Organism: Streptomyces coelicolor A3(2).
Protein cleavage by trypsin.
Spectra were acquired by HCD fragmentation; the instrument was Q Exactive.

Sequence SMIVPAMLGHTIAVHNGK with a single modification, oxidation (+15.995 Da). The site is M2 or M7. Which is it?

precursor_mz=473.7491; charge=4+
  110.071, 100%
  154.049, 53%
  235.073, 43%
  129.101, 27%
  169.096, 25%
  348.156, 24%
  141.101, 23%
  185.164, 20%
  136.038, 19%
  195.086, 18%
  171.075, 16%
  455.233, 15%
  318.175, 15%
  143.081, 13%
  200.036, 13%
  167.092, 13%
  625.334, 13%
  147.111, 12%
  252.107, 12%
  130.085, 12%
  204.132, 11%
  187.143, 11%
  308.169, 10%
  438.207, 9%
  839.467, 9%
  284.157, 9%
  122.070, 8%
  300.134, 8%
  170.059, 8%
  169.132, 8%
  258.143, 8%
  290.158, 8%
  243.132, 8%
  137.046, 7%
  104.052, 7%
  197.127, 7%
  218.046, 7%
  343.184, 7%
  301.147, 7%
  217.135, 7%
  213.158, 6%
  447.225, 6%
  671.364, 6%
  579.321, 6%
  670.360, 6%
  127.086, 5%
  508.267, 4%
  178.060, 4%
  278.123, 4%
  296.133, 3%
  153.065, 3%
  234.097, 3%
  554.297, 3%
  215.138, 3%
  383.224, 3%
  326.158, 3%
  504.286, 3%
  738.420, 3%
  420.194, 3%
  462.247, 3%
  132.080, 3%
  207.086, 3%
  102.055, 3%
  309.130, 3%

SM[Oxidation]IVPAMLGHTIAVHNGK, modified at M2. b2 at 235.073, b3 at 348.156 and b4 at 447.225 will fit M2 but will not fit M7.

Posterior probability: 99%
What each peak is: 110.07 -> Imm-H, 235.07 -> b2, 129.10 -> y1-H2O, 348.16 -> b3, 171.08 -> b2-CH4SO, 455.23 -> y4, 318.18 -> y3, 625.33 -> y6, 147.11 -> y1, 130.09 -> y1-NH3, 204.13 -> y2, 308.17 -> internal LGH, 438.21 -> y4-NH3, 839.47 -> y8, 284.16 -> b3-CH4SO, 300.13 -> internal PAM, 104.05 -> Imm-M, 301.15 -> y3-NH3, 447.23 -> b4, 508.27 -> y10-H2O²⁺, 278.12 -> internal GHT-H2O, 296.13 -> internal GHT, 554.30 -> y5, 383.22 -> b4-CH4SO, 738.42 -> y7, 309.13 -> internal HNG